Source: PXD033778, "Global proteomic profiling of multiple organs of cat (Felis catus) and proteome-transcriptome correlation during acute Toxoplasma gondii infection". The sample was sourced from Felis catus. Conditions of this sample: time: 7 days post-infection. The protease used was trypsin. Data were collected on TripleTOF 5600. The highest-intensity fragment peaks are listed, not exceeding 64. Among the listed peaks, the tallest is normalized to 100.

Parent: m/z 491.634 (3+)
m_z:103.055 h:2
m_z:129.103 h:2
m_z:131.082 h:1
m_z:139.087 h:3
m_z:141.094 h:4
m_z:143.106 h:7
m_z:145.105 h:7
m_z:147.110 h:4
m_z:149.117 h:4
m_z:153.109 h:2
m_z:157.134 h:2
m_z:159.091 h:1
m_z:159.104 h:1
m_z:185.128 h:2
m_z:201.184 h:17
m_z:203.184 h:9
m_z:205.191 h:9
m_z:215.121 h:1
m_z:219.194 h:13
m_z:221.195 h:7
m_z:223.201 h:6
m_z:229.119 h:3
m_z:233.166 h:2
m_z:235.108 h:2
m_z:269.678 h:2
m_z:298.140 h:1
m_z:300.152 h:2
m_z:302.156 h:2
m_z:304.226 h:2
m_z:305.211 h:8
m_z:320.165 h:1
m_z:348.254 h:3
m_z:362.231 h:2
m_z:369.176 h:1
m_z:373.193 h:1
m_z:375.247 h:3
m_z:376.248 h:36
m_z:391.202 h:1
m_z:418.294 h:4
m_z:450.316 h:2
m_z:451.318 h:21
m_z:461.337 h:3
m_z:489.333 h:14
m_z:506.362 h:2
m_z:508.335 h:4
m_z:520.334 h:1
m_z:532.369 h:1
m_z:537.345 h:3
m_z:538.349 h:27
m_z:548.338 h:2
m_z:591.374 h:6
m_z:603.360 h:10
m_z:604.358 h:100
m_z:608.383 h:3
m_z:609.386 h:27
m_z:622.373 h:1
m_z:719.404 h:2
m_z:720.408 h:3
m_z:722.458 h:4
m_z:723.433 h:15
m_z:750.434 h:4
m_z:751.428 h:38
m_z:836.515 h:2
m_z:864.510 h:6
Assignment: (+304.21)-ALDFIASK(+304.21) (prob. 99%)
Modifications: an iTRAQ 8-plex tag on the N-terminus and an iTRAQ 8-plex tag on K8 | Molecular formula: C54[13C]14H113N15[15N]2O18 | Intensity explained: 66% | Bond coverage: 7 of 7 | Measured neutral mass: 1471.880 Da | Residues the ladder does not order: none
Fragment assignments:
m_z:103.055 h:2 ann:n/a
m_z:129.103 h:2 ann:n/a
m_z:131.082 h:1 ann:n/a
m_z:139.087 h:3 ann:n/a
m_z:141.094 h:4 ann:n/a
m_z:143.106 h:7 ann:n/a
m_z:145.105 h:7 ann:n/a
m_z:147.110 h:4 ann:n/a
m_z:149.117 h:4 ann:n/a
m_z:153.109 h:2 ann:n/a
m_z:157.134 h:2 ann:int IA-CO
m_z:159.091 h:1 ann:n/a
m_z:159.104 h:1 ann:n/a
m_z:185.128 h:2 ann:int IA
m_z:201.184 h:17 ann:n/a
m_z:203.184 h:9 ann:n/a
m_z:205.191 h:9 ann:n/a
m_z:215.121 h:1 ann:n/a
m_z:219.194 h:13 ann:n/a
m_z:221.195 h:7 ann:n/a
m_z:223.201 h:6 ann:n/a
m_z:229.119 h:3 ann:int LD
m_z:233.166 h:2 ann:n/a
m_z:235.108 h:2 ann:n/a
m_z:269.678 h:2 ann:y2++
m_z:298.140 h:1 ann:n/a
m_z:300.152 h:2 ann:n/a
m_z:302.156 h:2 ann:n/a
m_z:304.226 h:2 ann:n/a
m_z:305.211 h:8 ann:cleaved tag
m_z:320.165 h:1 ann:n/a
m_z:348.254 h:3 ann:a1+
m_z:362.231 h:2 ann:n/a
m_z:369.176 h:1 ann:n/a
m_z:373.193 h:1 ann:n/a
m_z:375.247 h:3 ann:n/a
m_z:376.248 h:36 ann:b1+
m_z:391.202 h:1 ann:n/a
m_z:418.294 h:4 ann:n/a
m_z:450.316 h:2 ann:n/a
m_z:451.318 h:21 ann:y1+
m_z:461.337 h:3 ann:a2+
m_z:489.333 h:14 ann:b2+
m_z:506.362 h:2 ann:n/a
m_z:508.335 h:4 ann:n/a
m_z:520.334 h:1 ann:y2-H2O+
m_z:532.369 h:1 ann:n/a
m_z:537.345 h:3 ann:n/a
m_z:538.349 h:27 ann:y2+
m_z:548.338 h:2 ann:n/a
m_z:591.374 h:6 ann:y3-H2O+
m_z:603.360 h:10 ann:n/a
m_z:604.358 h:100 ann:b3+
m_z:608.383 h:3 ann:n/a
m_z:609.386 h:27 ann:y3+
m_z:622.373 h:1 ann:n/a
m_z:719.404 h:2 ann:n/a
m_z:720.408 h:3 ann:n/a
m_z:722.458 h:4 ann:n/a
m_z:723.433 h:15 ann:a4+
m_z:750.434 h:4 ann:n/a
m_z:751.428 h:38 ann:b4+
m_z:836.515 h:2 ann:a5+
m_z:864.510 h:6 ann:b5+